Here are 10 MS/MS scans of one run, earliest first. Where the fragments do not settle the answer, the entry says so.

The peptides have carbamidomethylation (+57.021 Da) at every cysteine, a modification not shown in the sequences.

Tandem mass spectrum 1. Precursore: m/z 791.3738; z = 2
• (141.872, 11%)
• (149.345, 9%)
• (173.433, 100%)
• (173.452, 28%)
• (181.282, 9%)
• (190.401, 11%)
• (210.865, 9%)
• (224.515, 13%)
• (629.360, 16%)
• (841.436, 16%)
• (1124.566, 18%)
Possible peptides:
1) QEAEPGEPDPEQKK (60%)
2) none of these (40%)
Peak annotations:
m/z 629.360: y5
m/z 841.436: y7
m/z 1124.566: y10

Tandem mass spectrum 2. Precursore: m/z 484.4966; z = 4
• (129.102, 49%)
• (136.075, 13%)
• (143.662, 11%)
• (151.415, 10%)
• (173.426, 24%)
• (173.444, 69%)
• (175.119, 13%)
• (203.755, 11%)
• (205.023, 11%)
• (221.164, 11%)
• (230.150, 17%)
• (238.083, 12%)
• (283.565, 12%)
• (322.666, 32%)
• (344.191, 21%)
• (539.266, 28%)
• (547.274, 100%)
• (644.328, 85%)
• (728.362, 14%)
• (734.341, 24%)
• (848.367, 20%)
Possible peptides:
1) TKNPPHCLEITPPSSEK (90%)
Modifications: only the fixed ones; Explained intensity: 57%; Cleavages seen: 5 of 16; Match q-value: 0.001; Source protein: Isoform 2 of Outer dense fiber protein 2 (Odf2, A3KGV1-2); Organism: Mus musculus
Peak annotations:
m/z 547.274: y5
m/z 644.328: y6
m/z 322.666: y6^2
m/z 230.150: b2
m/z 344.191: b3
m/z 539.266: b9^2
m/z 129.102: y1-H2O

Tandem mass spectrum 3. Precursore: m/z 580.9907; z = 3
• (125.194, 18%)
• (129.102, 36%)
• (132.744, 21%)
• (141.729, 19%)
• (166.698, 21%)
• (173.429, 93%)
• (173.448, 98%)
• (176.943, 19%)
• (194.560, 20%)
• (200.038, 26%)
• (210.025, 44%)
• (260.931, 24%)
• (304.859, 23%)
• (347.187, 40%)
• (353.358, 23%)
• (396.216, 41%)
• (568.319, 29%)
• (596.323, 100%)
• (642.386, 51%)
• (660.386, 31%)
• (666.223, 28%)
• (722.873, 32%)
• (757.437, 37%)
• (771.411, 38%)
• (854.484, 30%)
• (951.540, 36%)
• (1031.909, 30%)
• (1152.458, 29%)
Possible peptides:
1) RSPSPAPPPPPPPPPPR (90%)
Modifications: none; Explained intensity: 29%; Cleavages seen: 6 of 16; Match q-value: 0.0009; Source protein: Serine/arginine repetitive matrix protein 1 (Srrm1, Q52KI8); Organism: Mus musculus
Peak annotations:
m/z 660.386: y6
m/z 757.437: y7
m/z 854.484: y8
m/z 951.540: y9
m/z 596.323: b6
m/z 347.187: b7^2
m/z 568.319: a6

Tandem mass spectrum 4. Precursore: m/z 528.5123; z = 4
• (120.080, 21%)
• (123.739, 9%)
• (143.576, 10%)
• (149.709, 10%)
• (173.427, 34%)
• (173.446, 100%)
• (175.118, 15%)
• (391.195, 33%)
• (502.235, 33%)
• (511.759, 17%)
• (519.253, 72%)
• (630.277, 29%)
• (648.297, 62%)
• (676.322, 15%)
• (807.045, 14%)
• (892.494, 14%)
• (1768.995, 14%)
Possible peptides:
1) VRDKYETELSELEQSER (90%)
Modifications: none; Explained intensity: 53%; Cleavages seen: 4 of 16; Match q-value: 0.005; Source protein: Centrosomal protein of 131 kDa (Cep131, Q62036); Organism: Mus musculus
Peak annotations:
m/z 175.118: y1
m/z 391.195: y3
m/z 519.253: y4
m/z 648.297: y5
m/z 502.235: y4-NH3
m/z 630.277: y5-H2O
m/z 120.080: b2-NH3^2

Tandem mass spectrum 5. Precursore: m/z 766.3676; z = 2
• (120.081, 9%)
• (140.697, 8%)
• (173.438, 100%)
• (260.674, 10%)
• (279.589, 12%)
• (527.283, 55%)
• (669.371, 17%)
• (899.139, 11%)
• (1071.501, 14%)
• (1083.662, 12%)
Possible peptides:
1) ELAFATEQDPPDAK (60%)
2) none of these (40%)
Peak annotations:
m/z 527.283: y5
m/z 1071.501: y10
m/z 120.081: imm(F)

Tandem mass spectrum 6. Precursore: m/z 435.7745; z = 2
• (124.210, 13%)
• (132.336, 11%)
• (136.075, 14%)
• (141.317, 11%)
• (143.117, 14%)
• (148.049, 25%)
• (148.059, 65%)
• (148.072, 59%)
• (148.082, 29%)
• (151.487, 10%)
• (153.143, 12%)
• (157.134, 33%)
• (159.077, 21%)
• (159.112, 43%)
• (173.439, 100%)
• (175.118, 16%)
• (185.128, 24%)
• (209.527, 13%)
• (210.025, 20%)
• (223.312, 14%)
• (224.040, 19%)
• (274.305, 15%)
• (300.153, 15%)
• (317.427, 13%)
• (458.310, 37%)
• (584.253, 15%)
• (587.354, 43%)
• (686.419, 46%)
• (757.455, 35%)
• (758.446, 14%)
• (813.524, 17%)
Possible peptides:
1) LAVEAVLR (90%)
Modifications: none; Explained intensity: 31%; Cleavages seen: 5 of 7; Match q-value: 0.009; Source protein: T-complex protein 1 subunit beta (Cct2, P80314); Organism: Mus musculus
Peak annotations:
m/z 175.118: y1
m/z 458.310: y4
m/z 587.354: y5
m/z 686.419: y6
m/z 757.455: y7
m/z 185.128: b2
m/z 157.134: a2
m/z 300.153: internal-AVE

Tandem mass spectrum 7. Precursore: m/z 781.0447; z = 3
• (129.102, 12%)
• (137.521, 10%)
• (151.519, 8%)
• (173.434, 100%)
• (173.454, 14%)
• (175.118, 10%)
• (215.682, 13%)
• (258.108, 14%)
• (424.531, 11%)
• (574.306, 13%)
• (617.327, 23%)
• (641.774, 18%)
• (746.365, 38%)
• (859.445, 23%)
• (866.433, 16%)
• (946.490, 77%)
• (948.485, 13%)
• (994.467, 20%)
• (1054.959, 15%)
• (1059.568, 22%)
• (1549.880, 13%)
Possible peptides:
1) KLSNMYQEQCISLEEELAR (90%)
Modifications: only the fixed ones; Explained intensity: 53%; Cleavages seen: 8 of 18; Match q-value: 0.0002; Source protein: Coiled-coil domain-containing protein 77 (Ccdc77, Q9CZH8); Organism: Mus musculus
Peak annotations:
m/z 175.118: y1
m/z 617.327: y5
m/z 746.365: y6
m/z 859.445: y7
m/z 946.490: y8
m/z 1059.568: y9
m/z 574.306: b5
m/z 994.467: b8
m/z 641.774: b10^2
m/z 258.108: internal-QE

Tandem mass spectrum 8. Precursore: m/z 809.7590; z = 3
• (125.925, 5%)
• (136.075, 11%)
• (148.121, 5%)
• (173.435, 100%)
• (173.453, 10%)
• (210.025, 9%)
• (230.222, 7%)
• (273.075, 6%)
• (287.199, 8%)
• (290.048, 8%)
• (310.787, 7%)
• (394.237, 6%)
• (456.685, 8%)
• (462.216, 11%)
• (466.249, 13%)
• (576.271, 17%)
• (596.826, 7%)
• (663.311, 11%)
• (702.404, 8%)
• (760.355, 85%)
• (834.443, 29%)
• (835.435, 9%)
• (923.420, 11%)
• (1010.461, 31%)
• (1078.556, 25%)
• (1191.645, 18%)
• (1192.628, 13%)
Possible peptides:
1) TPPSPGSPLPFLLLSYPSGGSGGGGK (90%)
Modifications: none; Explained intensity: 52%; Cleavages seen: 8 of 25; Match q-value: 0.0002
Peak annotations:
m/z 576.271: y8
m/z 663.311: y9
m/z 760.355: y10
m/z 923.420: y11
m/z 462.216: y11^2
m/z 1010.461: y12
m/z 834.443: b9
m/z 1078.556: b11
m/z 1191.645: b12
m/z 136.075: imm(Y)

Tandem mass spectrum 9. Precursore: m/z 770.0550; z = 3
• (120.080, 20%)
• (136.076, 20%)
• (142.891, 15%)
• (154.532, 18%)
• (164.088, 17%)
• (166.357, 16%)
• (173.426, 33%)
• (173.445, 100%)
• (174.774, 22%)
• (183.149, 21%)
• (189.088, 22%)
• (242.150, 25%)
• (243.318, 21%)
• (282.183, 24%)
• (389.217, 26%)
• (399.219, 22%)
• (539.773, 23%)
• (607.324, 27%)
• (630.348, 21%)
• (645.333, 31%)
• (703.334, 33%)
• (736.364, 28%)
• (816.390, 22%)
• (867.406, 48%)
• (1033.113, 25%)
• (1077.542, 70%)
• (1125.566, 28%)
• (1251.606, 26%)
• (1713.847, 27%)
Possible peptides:
1) TSSVEQAILQSSPIMEAFGNAK (90%)
Modifications: none; Explained intensity: 36%; Cleavages seen: 8 of 21; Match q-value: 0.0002; Source protein: Unconventional myosin-X (Myo10, F8VQB6); Organism: Mus musculus
Peak annotations:
m/z 389.217: y4
m/z 607.324: y6
m/z 736.364: y7
m/z 867.406: y8
m/z 1077.542: y10
m/z 1251.606: y12
m/z 189.088: b2
m/z 703.334: b7
m/z 120.080: imm(F)

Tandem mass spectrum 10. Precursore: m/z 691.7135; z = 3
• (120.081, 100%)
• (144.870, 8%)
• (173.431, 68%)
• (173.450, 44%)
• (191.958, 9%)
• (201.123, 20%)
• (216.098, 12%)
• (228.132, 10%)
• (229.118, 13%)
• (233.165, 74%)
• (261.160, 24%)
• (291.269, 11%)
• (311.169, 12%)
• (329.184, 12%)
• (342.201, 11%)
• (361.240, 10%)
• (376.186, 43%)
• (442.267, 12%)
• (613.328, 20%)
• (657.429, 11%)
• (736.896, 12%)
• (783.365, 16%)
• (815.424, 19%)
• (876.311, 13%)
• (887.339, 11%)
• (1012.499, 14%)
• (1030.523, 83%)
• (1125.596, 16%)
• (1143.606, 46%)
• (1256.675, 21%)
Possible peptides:
1) FLDILNTLISQTTHDLTK (90%)
Modifications: none; Explained intensity: 74%; Cleavages seen: 8 of 17; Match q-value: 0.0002; Source protein: Dynein axonemal heavy chain 8 (Dnah8, Q91XQ0); Organism: Mus musculus
Peak annotations:
m/z 361.240: y3
m/z 613.328: y5
m/z 815.424: y7
m/z 1030.523: y9
m/z 1143.606: y10
m/z 1256.675: y11
m/z 261.160: b2
m/z 376.186: b3
m/z 1012.499: y9-H2O
m/z 1125.596: y10-H2O
m/z 233.165: a2
m/z 201.123: internal-IS
m/z 216.098: internal-NT
m/z 228.132: internal-LN
m/z 229.118: internal-LD
m/z 311.169: internal-LNT-H2O
m/z 329.184: internal-LNT
m/z 342.201: internal-LDI
m/z 442.267: internal-ILNT
m/z 120.081: imm(F)

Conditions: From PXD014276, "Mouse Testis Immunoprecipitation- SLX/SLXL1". This sample is of Mus musculus origin. Immunoprecipitation of SLX/SLXL1 from mouse testis lysate followed by mass spectrometry. Testes from wild type, Slx knockout, Slxl1 knockout and double knockout males were compared to identify interacting proteins. Conditions of this sample: material: testis lysate; treatment: SLX/SLXL1 antibody immunoprecipitation. Peptides were produced with trypsin as the protease. Which fragmentation method? HCD.